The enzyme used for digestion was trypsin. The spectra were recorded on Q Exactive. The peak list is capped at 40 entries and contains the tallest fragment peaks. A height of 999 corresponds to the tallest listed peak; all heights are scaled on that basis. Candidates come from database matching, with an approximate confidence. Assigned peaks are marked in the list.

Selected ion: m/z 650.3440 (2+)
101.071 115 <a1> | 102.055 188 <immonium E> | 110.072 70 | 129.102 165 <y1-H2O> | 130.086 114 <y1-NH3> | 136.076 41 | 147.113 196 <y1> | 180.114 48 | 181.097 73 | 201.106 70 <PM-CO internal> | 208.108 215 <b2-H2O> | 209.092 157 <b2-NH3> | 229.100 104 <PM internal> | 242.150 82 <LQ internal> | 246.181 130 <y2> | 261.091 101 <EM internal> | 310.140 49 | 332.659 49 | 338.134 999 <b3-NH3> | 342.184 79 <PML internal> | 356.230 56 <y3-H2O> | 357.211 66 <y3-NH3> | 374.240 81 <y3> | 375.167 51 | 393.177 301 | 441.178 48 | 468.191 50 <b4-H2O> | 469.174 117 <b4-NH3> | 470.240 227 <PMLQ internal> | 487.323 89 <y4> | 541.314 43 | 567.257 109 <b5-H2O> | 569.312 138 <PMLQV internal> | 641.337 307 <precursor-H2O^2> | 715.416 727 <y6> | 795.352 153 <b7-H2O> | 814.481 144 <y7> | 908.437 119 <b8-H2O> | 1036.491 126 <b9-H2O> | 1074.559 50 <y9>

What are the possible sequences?
QPEMVPMLQVK (0.99)

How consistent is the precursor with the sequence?
With a calculated m/z of 650.3436, the error comes to +0.6 ppm.

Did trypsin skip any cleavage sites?
No missed cleavages.

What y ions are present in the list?
y1, y2, y3, y4, y6, y7 and y9.